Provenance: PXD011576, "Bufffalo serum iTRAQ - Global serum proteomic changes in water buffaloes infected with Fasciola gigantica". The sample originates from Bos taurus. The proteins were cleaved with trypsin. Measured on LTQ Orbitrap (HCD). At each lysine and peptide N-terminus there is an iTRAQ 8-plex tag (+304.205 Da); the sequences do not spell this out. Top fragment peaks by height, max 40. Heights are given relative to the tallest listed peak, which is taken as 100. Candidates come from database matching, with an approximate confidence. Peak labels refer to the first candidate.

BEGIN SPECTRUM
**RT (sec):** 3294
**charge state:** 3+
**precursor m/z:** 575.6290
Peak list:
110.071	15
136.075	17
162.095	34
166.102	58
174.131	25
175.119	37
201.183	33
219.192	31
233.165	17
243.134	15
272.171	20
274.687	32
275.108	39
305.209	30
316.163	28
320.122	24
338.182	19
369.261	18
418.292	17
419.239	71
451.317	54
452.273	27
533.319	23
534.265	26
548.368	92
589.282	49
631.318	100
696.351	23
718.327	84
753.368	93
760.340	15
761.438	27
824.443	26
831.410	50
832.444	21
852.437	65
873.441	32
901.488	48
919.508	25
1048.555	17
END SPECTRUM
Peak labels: y1 = 175.119; y2 = 272.171; y3 = 419.239; y4 = 534.265; y5 = 631.318; y5++ = 316.163; y7 = 873.441; b1 = 452.273; b3 = 696.351; b4 = 753.368; b5 = 852.437; a5 = 824.443
Interpretation: FQ[Deamidated]DGVLEPDFPR
P(correct): 0.98
Alternative assignments: none found
Mass error: -4.2 ppm
Bond coverage: 9 of 11
Protein: Vitronectin (VTN, Q3ZBS7)
Position in protein: 226-237
Neutral mass: 1723.865 Da